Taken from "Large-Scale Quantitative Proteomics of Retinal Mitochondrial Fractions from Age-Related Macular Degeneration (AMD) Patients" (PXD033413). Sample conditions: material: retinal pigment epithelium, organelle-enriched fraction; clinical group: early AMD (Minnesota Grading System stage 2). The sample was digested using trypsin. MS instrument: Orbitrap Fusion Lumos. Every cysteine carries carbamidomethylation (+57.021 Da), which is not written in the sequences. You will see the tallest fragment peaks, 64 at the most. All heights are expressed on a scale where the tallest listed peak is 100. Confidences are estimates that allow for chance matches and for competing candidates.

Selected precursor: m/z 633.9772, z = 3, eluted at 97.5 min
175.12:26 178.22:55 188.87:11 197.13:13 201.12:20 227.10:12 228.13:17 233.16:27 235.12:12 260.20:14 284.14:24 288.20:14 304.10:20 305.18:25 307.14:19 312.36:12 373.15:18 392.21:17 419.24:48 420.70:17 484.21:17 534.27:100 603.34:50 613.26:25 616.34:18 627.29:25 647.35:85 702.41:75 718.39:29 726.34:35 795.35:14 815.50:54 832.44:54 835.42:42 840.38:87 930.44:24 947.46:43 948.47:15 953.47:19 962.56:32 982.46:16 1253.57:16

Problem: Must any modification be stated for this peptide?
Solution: No modification to report.

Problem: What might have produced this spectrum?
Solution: SGTHTEINLDNAIDMIR - near certain, 99%

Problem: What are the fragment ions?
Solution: 534.27: y4, 840.38: b8, 647.35: y5, 832.44: y7, 419.24: y3, 947.46: y8, 726.34: b7, 718.39: y6, 175.12: y1, 613.26: b6, 627.29: b12++, 930.44: y8-NH3, 953.47: b9, 228.13: int IN, 420.70: b8++, 484.21: b5, 1253.57: b12, 288.20: y2

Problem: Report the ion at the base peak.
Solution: The identity of the m/z 534.27 peak is y4: the last 4 residues (DMIR), charge 1+.

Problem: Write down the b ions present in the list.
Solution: b5, b6, b7, b8, b9 and b12.

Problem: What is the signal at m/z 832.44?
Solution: The identity of the m/z 832.44 peak is y7: the last 7 residues (NAIDMIR), charge 1+.

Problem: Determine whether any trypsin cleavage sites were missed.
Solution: No site was missed.